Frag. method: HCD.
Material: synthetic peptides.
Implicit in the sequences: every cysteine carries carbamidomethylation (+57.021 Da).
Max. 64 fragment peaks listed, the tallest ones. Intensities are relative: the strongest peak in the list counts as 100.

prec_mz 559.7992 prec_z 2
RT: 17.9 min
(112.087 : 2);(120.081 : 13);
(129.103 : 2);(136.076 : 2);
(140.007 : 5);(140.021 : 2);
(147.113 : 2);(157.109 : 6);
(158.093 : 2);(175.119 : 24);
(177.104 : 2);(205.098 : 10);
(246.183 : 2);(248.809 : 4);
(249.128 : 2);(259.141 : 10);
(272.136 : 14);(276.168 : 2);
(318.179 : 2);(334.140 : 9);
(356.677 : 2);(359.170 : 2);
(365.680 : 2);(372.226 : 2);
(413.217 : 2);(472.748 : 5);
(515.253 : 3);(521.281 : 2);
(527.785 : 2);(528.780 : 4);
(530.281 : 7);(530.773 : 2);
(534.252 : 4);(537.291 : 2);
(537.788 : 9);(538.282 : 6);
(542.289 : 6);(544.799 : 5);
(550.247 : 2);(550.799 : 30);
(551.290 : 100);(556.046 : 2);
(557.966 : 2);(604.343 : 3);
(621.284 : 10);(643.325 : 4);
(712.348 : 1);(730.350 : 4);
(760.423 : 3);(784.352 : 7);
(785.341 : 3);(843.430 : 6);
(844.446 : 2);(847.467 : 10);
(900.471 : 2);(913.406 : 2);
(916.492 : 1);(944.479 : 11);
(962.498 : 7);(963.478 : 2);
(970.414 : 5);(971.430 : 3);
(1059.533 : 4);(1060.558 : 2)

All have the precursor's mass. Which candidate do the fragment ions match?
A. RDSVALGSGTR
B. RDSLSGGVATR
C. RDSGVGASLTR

RDSGVGASLTR, option C. How many b and y ions does each candidate match? 10 for A, 10 for B and 15 for C.

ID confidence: very strong, 99%
Annotated peaks: imm R-NH3 at 112.087, y1-H2O at 157.109, y1-NH3 at 158.093, y1 at 175.119, b5-H2O^2 at 249.128, y2-NH3 at 259.141, b2 at 272.136, y2 at 276.168, b8-H2O^2 at 356.677, b3 at 359.170, b8^2 at 365.680, y3-NH3 at 372.226, b9-H2O^2 at 413.217, b10^2 at 472.748, b5 at 515.253, precursor-H2O^2 at 550.799, precursor-NH3^2 at 551.290, y6 at 604.343, b7 at 643.325, b8-H2O at 712.348, b8 at 730.350, y8 at 760.423, b9 at 843.430, y9 at 847.467, a10 at 916.492, b10 at 944.479, y10 at 962.498